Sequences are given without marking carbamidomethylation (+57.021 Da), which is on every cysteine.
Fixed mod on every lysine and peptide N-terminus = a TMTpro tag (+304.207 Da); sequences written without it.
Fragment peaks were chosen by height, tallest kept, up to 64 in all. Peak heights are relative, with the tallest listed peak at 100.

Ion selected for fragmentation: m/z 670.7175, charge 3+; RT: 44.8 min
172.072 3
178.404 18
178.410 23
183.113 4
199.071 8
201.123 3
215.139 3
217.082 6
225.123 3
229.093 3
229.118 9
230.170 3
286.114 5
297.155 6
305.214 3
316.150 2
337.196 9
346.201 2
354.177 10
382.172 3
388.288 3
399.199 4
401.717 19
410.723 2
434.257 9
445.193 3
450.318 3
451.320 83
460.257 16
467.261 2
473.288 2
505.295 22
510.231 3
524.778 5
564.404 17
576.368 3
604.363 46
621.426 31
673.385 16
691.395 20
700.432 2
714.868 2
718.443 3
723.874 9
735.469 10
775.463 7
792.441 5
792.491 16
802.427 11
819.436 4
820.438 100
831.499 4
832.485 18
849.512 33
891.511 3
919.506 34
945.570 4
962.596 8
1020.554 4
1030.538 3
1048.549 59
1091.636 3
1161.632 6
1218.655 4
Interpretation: EAVSEVELGGNGLK (confidence 99%)
Modified residues: only the fixed ones
Formula: C75[13C]14H150N18[15N]4O29
Theoretical neutral mass: 2009.1290 Da
Precursor error: +0.8 ppm
Explained intensity: 79%
From protein: Microtubule cross-linking factor 2 (MTCL2, O94964)
Position in protein: 1147-1160
Fragment ions:
| m/z | ion |
|---|---|
| 820.438 | b5 |
| 451.320 | y1 |
| 1048.549 | b7 |
| 604.363 | b3 |
| 919.506 | b6 |
| 849.512 | y6 |
| 621.426 | y3 |
| 505.295 | b2 |
| 691.395 | b4 |
| 832.485 | y6-NH3 |
| 564.404 | y2 |
| 792.491 | y5 |
| 673.385 | b4-H2O |
| 802.427 | b5-H2O |
| 735.469 | y4 |
| 434.257 | b1 |
| 229.118 | int(EV) |
| 962.596 | y7 |
| 199.071 | int(SE-H2O) |
| 775.463 | y5-NH3 |
| 1161.632 | b8 |
| 217.082 | int(SE) |
| 792.441 | a5 |
| 286.114 | int(GGNG) |
| 1020.554 | a7 |
| 945.570 | y7-NH3 |
| 1218.655 | b9 |
| 305.214 | cleaved tag |
| 229.093 | int(GGN) |
| 1030.538 | b7-H2O |
| 891.511 | a6 |
| 576.368 | a3 |
| 172.072 | int(GN) |
| 1091.636 | y8 |
| 201.123 | int(EV-CO) |
| 718.443 | y4-NH3 |
| 445.193 | int(SEVE) |
| 316.150 | int(VSE) |
| 473.288 | y7-NH3++ |

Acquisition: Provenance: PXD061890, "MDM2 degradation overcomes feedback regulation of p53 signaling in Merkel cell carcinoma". The sample was prepared from Homo sapiens. Proteolysis: trypsin. Fragmentation by HCD; spectra measured on Orbitrap Fusion Lumos.